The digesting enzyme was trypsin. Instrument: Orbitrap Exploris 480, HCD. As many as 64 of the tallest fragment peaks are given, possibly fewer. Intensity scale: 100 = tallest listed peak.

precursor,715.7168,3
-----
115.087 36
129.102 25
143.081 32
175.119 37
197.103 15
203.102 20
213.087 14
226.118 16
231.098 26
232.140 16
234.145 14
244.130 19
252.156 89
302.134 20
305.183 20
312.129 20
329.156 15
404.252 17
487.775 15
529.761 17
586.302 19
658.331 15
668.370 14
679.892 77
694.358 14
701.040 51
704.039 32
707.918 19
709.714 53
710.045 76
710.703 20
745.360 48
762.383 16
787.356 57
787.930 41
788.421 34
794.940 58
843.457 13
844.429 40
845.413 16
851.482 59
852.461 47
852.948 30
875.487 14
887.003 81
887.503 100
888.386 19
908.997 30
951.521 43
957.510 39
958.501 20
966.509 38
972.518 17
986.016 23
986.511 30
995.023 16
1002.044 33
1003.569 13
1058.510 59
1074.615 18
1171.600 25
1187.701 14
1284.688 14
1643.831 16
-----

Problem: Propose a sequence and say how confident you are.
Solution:
#1 GRDIETDTLGILVSGDRTAR	secure

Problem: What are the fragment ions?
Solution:
252.156: y4(2+)
679.892: y13(2+)
710.045: parent-NH3(3+)
1058.510: b10
787.356: b7
709.714: parent-H2O(3+)
745.360: y7-NH3
852.461: y16(2+)
787.930: y15(2+)
844.429: y8-NH3
957.510: y9-NH3
966.509: y18(2+)
175.119: y1
986.511: b19(2+) isotope
908.997: y17(2+)
231.098: internal-ET
1171.600: b11
986.016: b19(2+)
203.102: internal-ET-CO
312.129: b3-NH3
586.302: b11(2+)
244.130: internal-VSG
529.761: b10(2+)
762.383: y7
226.118: internal-VSG-H2O
329.156: b3
487.775: y9(2+)
197.103: b2-NH3
658.331: y6-NH3
213.087: internal-ET-H2O
1284.688: b12
843.457: y8-H2O

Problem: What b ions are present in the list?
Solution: b3, b7, b10, b11, b12 and b19.

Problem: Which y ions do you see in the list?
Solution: y1, y4, y7, y9, y13, y15, y16, y17 and y18.

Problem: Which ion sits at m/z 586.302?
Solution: Peak at m/z 586.302, assigned b11(2+): the first 11 residues (GRDIETDTLGI), charge 2+.

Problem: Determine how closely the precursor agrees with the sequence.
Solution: Referenced to the computed m/z of 715.7135, the error is +4.7 ppm.